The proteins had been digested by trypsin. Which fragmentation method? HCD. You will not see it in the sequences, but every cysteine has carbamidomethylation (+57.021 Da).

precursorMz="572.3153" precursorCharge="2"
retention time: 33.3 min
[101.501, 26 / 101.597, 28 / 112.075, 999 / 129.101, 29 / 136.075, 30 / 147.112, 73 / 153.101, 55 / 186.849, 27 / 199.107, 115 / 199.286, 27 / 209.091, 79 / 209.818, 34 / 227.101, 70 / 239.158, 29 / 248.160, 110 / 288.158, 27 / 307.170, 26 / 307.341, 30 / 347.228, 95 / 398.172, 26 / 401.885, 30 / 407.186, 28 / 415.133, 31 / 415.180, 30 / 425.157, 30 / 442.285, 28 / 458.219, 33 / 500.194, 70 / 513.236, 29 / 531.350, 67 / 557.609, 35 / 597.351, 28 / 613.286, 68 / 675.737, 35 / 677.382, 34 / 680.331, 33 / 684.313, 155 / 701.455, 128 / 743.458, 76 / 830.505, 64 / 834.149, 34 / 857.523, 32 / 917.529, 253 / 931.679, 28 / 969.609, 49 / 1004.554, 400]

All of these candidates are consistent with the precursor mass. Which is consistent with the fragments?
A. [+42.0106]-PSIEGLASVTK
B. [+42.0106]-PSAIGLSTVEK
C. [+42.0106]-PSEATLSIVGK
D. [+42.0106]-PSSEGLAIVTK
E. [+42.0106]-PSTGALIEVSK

(D)

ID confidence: 99%
Peaks accounted for: 147.112 -> y1; 248.160 -> y2; 347.228 -> y3; 531.350 -> y5; 701.455 -> y7; 830.505 -> y8; 917.529 -> y9; 1004.554 -> y10; 227.101 -> b2; 500.194 -> b5; 613.286 -> b6; 684.313 -> b7; 129.101 -> y1-H2O; 209.091 -> b2-H2O; 112.075 -> a1; 199.107 -> a2